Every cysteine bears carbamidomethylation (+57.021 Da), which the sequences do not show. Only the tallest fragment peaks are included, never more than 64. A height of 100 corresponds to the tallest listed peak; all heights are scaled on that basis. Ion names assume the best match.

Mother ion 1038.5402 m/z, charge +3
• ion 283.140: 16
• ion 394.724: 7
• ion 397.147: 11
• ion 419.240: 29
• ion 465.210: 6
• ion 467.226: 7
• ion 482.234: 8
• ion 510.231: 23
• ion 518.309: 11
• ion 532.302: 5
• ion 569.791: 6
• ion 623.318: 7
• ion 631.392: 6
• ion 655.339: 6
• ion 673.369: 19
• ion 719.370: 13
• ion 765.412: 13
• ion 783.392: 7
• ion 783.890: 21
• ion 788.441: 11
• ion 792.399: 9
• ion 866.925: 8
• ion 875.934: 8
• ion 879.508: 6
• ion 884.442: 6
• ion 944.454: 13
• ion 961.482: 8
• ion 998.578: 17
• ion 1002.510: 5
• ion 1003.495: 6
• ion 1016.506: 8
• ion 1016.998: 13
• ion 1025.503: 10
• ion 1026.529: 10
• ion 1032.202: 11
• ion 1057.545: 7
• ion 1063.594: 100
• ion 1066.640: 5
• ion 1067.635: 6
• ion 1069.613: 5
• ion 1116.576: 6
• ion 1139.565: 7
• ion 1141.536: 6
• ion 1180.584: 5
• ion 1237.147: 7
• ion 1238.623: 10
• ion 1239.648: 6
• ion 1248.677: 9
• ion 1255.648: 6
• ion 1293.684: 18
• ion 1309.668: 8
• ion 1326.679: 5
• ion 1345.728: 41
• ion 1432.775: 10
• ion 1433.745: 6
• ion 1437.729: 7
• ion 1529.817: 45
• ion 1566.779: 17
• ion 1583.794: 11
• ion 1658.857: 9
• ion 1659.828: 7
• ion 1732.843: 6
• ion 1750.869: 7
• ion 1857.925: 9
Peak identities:
y3: 419.240
y4: 518.309
y5: 631.392
y7: 879.508
y9: 1063.594
y9++: 532.302
y11: 1248.677
y12: 1345.728
y12++: 673.369
y13: 1432.775
y14: 1529.817
y14++: 765.412
y15: 1658.857
y17: 1857.925
y21++: 1180.584
y22++: 1237.147
y23++: 1293.684
b11: 1255.648
b12: 1326.679
b14: 1583.794
b14++: 792.399
b16++: 884.442
b18++: 961.482
b19++: 1025.503
b4-NH3: 397.147
b5-NH3: 510.231
b6-NH3: 623.318
b9-NH3: 1002.510
b10-NH3: 1139.565
b10-H2O++: 569.791
b11-NH3: 1238.623
b12-NH3: 1309.668
b12-NH3++: 655.339
b13-NH3: 1437.729
b13-NH3++: 719.370
b14-NH3: 1566.779
b14-H2O++: 783.392
b14-NH3++: 783.890
b16-NH3: 1750.869
b16-NH3++: 875.934
b19-H2O++: 1016.506
b19-NH3++: 1016.998
p-H2O+++: 1032.202
int. PGQ: 283.140
int. PSPGQ: 467.226
Candidates: {"QGNNIILEHHVAQEPSPGQPSTFIVPFR with an M+1 precursor": "90%"}
Molecular formula: C140H214N40O41
Calculated mass: 3111.5890 Da
Intensity explained: 81%
From protein: Basement membrane-specific heparan sulfate proteoglycan core protein (HSPG2, P98160)
Neutral mass: 3112.599 Da (M+1 peak)

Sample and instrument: The sample is from Homo sapiens. Recorded for this sample: material: lung tissue; clinical group: lung adenocarcinoma tumor; method: nanoLC-MS/MS, Q Exactive Plus, data-dependent, label-free. Ion dissociation was performed by HCD.